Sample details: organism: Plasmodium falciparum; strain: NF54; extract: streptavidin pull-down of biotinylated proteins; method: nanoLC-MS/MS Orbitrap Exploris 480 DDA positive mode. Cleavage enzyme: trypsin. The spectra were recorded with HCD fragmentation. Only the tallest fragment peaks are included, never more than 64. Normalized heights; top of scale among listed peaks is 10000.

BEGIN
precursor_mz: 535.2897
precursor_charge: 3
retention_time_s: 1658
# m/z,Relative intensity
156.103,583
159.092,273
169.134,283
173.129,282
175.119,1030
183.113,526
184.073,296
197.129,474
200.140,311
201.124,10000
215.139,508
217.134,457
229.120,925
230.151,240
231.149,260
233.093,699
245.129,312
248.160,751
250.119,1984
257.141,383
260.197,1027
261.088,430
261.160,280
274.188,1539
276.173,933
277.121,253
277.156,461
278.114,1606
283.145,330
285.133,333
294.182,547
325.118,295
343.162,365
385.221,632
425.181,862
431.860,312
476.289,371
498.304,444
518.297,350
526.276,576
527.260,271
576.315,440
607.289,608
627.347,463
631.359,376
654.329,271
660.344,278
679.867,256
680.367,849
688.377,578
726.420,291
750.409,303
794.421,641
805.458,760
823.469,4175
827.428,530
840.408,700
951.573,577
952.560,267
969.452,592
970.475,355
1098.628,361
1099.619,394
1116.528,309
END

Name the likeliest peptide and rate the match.
DINYFKPVELHTK, probability 0.99

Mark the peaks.
y2+: 248.160
y3+: 385.221
y4+: 498.304
y5+: 627.347
y6+: 726.420
y7+: 823.469
y8+: 951.573
y8++: 476.289
y9+: 1098.628
y10++: 631.359
y11++: 688.377
b2+: 229.120
b3+: 343.162
y2-H2O+: 230.151
y7-H2O+: 805.458
y11-NH3++: 679.867
a2+: 201.124
PV-CO internal: 169.134
PV internal: 197.129
NY-CO internal: 250.119
FK internal: 276.173
NY internal: 278.114
NYF internal: 425.181
PVELH internal: 576.315

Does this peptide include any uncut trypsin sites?
None present.

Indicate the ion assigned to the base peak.
The signal at m/z 201.124 is annotated a2+: the first 2 residues (DI), charge 1+, minus CO.